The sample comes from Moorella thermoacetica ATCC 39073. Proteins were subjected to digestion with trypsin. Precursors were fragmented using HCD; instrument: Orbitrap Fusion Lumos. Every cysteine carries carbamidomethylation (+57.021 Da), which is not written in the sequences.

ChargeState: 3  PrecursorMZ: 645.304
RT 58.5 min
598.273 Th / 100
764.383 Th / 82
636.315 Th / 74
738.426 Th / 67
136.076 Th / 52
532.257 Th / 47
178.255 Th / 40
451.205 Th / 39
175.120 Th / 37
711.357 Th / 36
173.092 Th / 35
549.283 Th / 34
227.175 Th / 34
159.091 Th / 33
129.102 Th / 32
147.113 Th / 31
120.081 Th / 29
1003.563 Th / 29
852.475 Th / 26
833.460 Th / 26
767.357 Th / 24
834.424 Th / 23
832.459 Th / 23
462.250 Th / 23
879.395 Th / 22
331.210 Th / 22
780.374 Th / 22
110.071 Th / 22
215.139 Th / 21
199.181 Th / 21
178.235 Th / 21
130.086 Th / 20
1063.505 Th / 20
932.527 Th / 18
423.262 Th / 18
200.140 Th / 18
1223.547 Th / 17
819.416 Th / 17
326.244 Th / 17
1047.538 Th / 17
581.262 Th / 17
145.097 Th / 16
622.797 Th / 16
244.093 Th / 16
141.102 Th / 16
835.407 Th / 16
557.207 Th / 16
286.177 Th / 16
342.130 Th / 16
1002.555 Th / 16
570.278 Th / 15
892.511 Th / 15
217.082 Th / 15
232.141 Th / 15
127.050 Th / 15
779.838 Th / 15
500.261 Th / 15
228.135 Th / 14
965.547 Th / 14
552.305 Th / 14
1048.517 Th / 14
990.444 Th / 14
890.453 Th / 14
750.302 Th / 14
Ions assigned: {"y1": 147.113, "y3": 423.262, "y4": 552.305, "y6": 764.383, "y10": 1223.547, "b5": 451.205, "b6": 598.273, "b7": 711.357, "y1-H2O": 129.102, "y1-NH3": 130.086, "y8-NH3": 990.444, "b8-H2O": 780.374, "a6": 570.278, "internal PDE": 342.130, "H immonium": 110.071, "F immonium": 120.081, "Y immonium": 136.076}
Candidate peptides:
  HGQGAFISEQDPDEYLK (confidence 0.99)
Theoretical neutral mass: 1932.8854 Da
Explained intensity: 34%
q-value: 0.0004
Measured neutral mass: 1932.890 Da